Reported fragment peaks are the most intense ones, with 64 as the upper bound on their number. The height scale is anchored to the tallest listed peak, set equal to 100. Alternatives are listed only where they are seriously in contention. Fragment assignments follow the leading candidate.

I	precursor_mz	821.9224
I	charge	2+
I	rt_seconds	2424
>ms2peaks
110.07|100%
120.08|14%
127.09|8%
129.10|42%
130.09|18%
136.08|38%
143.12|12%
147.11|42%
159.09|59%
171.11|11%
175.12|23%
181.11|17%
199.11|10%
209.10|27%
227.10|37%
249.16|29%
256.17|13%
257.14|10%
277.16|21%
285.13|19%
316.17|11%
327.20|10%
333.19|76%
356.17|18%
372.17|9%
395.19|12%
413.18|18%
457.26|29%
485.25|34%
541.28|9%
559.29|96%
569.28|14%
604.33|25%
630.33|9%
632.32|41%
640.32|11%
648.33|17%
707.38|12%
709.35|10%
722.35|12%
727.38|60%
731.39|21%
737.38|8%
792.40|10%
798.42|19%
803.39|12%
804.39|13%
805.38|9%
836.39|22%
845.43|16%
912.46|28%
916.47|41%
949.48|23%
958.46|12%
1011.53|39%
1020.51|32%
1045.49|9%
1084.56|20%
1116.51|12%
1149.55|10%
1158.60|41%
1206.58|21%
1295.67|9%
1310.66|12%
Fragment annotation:
147.11 → y1
333.19 → y2
559.29 → y4
630.33 → y5
727.38 → y6
798.42 → y7
912.46 → y8
1011.53 → y9
1158.60 → y10
1295.67 → y11
648.33 → y11²⁺
277.16 → b2
485.25 → b4
632.32 → b5
731.39 → b6
845.43 → b7
916.47 → b8
1084.56 → b10
1310.66 → b12
129.10 → y1-H2O
130.09 → y1-NH3
316.17 → y2-NH3
541.28 → y4-H2O
249.16 → a2
457.26 → a4
604.33 → a5
199.11 → internal PE-CO
209.10 → internal AH
227.10 → internal PE
257.14 → internal HF-CO
285.13 → internal HF
356.17 → internal AHF
372.17 → internal YAH
395.19 → internal PAPE
413.18 → internal PEW
110.07 → H immonium
120.08 → F immonium
136.08 → Y immonium
159.09 → W immonium
Sequence: LYAHFVNAPAPEWK
Estimated confidence: very high, 99%
Next best: none
Molecular formula: C80H111N19O19
Calculated monoisotopic mass: 1641.8304 Da
Bond coverage: 11 of 13
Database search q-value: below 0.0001
Order not fixed by the main ion series: L1-Y2, P11-E12
Apparently also in the isolation window: GVVVAVASPDDVEAANK, 2+, precursor 820.93. Ions: b3 256.17, y9 958.46, y10 1045.49, y11 1116.51

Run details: The digesting enzyme was trypsin. Peptides were fragmented with HCD.